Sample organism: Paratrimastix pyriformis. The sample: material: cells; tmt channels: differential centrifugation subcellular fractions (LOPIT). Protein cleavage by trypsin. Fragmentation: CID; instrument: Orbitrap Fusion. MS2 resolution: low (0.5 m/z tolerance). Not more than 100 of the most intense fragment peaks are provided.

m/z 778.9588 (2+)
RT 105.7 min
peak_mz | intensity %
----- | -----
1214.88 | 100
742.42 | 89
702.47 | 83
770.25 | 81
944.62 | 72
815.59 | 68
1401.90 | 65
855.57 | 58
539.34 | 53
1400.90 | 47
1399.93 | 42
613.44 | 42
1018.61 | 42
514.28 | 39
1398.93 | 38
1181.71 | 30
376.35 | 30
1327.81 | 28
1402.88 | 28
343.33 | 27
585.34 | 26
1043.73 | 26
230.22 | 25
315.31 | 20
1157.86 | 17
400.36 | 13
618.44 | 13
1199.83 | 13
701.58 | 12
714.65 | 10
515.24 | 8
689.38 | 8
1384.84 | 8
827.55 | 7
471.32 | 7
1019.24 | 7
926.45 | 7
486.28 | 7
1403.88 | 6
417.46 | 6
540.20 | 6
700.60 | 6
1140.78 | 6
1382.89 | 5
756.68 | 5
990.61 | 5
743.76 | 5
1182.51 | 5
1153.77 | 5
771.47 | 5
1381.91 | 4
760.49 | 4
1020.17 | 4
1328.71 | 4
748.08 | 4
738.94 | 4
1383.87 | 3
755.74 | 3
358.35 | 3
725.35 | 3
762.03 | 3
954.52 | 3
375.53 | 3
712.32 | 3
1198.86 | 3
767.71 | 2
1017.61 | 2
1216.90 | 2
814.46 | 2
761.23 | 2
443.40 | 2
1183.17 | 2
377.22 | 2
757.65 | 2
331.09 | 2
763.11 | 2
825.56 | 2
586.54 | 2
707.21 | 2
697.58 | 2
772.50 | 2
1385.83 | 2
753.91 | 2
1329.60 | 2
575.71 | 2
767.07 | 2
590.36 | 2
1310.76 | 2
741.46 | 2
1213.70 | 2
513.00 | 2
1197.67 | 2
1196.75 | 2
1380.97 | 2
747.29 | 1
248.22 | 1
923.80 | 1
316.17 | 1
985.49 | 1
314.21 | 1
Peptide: [TMT6plex]-IGNVEIYYK[TMT6plex] (very high)
Elemental formula: C68[13C]8H119N13[15N]2O19
Calculated monoisotopic mass: 1555.9016 Da
Mass error: +0.9 ppm
Explained intensity: 64%
Bond coverage: 8 of 8
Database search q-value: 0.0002
Protein match: Clathrin heavy chain (PAPYR_10260, A0ABQ8U846)
Protein's organism: Paratrimastix pyriformis
Observed mass: 1555.903 Da
Interpreted peaks:
  315.31 a1
  343.33 b1
  358.35 y1-H2O
  376.35 y1
  377.22 y1 M+1
  400.36 b2
  514.28 b3
  515.24 b3 M+1
  539.34 y2
  540.20 y2 M+1
  613.44 b4
  702.47 y3
  742.42 b5
  770.25 p-H2O++
  815.59 y4
  827.55 a6
  855.57 b6
  944.62 y5
  990.61 a7
  1018.61 b7
  1043.73 y6
  1140.78 y7-NH3
  1153.77 a8
  1157.86 y7
  1181.71 b8
  1182.51 b8 M+1
  1214.88 y8